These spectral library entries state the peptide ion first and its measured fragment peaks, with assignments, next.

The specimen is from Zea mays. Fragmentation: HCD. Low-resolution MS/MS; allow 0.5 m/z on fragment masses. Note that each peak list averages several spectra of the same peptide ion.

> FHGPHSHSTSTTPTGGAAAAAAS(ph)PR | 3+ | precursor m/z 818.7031
- 166.04 (14)
- 171.06 (18)
- 175.12 (11) "y(1)"
- 199.08 (15)
- 257.16 (19) "a(2)"
- 268.20 (17)
- 272.18 (100) "y(2)"
- 285.14 (64) "b(2)"
- 286.16 (10)
- 313.08 (11)
- 341.20 (10) "y(3)-H3PO4"
- 342.21 (15) "b(3)"
- 384.17 (17) "y(9)-H3PO4^2"
- 412.33 (19) "y(4)-H3PO4"
- 444.36 (18) "b(8)^2"
- 483.31 (19) "y(5)-H3PO4"
- 485.66 (12)
- 494.69 (11) "b(9)^2"
- 529.50 (14)
- 540.46 (31) "y(13)-H3PO4^2 or y(12)^2"
- 554.46 (34) "b(17)^3 or y(6)-H3PO4"
- 571.01 (29)
- 579.94 (30)
- 581.23 (26) "y(5)"
- 589.56 (25) "y(13)^2"
- 590.65 (18)
- 604.10 (12)
- 608.44 (15)
- 621.42 (33)
- 625.41 (37) "y(7)-H3PO4 or b(20)^3"
- 626.45 (15)
- 630.44 (32) "b(12)-H2O^2"
- 652.29 (13) "y(6)"
- 663.22 (10) "b(6)"
- 696.41 (33) "y(8)-H3PO4"
- 697.33 (10) "y(8)-H3PO4 iso1"
- 723.40 (13) "y(7)"
- 767.56 (12)
- 769.67 (14)
- 794.43 (11) "y(8)"
- 795.71 (20) "b(16)^2"
- 800.51 (17) "b(7)"
- 824.49 (21) "y(10)-H3PO4"
- 830.99 (16) "b(17)^2"
- 866.59 (13) "b(18)^2"
- 881.50 (38) "y(11)-H3PO4"
- 882.43 (13) "y(11)-H3PO4 iso1"
- 902.21 (10) "b(19)^2"
- 922.52 (11) "y(10)"
- 937.96 (12)
- 979.50 (15) "y(11)"
- 982.58 (28)
- 983.59 (10)
- 1036.84 (14)
- 1079.65 (52)
- 1080.66 (37)
- 1097.59 (10)
- 1158.70 (12)
- 1177.65 (18) "y(13)"
- 1178.54 (14) "y(13) iso1"
- 1249.68 (10)
- 1259.66 (16)
- 1260.64 (12)
- 1278.74 (12) "y(14)"
ID confidence: confident

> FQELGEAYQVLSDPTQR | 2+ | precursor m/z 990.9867
- 129.35 (3)
- 136.13 (5) "imm Y"
- 137.12 (3)
- 137.98 (3)
- 165.10 (12)
- 175.24 (6) "y(1)"
- 187.05 (5)
- 242.17 (3)
- 243.18 (3)
- 258.16 (11) "b(2)-H2O"
- 259.13 (8)
- 276.18 (23) "b(2)"
- 277.17 (6)
- 286.25 (3) "y(2)-NH3"
- 300.22 (3)
- 354.21 (4)
- 371.22 (7)
- 388.22 (4) "b(3)-NH3"
- 405.25 (20) "b(3)"
- 406.22 (5) "b(3) iso1"
- 411.23 (4)
- 457.38 (3)
- 462.25 (2)
- 482.32 (4)
- 483.31 (5) "y(4)-H2O"
- 484.31 (7) "y(4)-NH3"
- 501.35 (100) "y(4)"
- 502.34 (25) "y(4) iso1"
- 503.37 (2)
- 518.34 (4) "b(4)"
- 540.36 (4)
- 557.36 (2) "b(5)-H2O"
- 611.38 (3)
- 616.40 (6) "y(5)"
- 617.43 (3) "y(5) iso1"
- 642.50 (3)
- 662.39 (3)
- 703.48 (15) "y(6)"
- 704.44 (6)
- 775.49 (4) "b(7)"
- 816.50 (22) "y(7)"
- 817.51 (10) "y(7) iso1"
- 915.59 (14) "y(8)"
- 916.60 (8) "y(8) iso1"
- 1026.59 (5) "y(9)-NH3"
- 1043.62 (16) "y(9)"
- 1044.61 (10) "y(9) iso1"
- 1074.60 (5)
- 1075.66 (3)
- 1206.67 (20) "y(10)"
- 1207.71 (14) "y(10) iso1"
- 1208.77 (3)
- 1277.73 (17) "y(11)"
- 1278.73 (12) "b(11)"
- 1279.72 (4) "b(11) iso1"
- 1406.74 (7) "y(12)"
- 1407.81 (5) "y(12) iso1"
- 1463.79 (21) "y(13)"
- 1464.77 (16) "y(13) iso1"
- 1465.77 (4)
- 1576.88 (7) "y(14)"
- 1577.96 (7)
- 1705.91 (6) "y(15)"
- 1706.90 (5) "y(15) iso1"
ID confidence: confident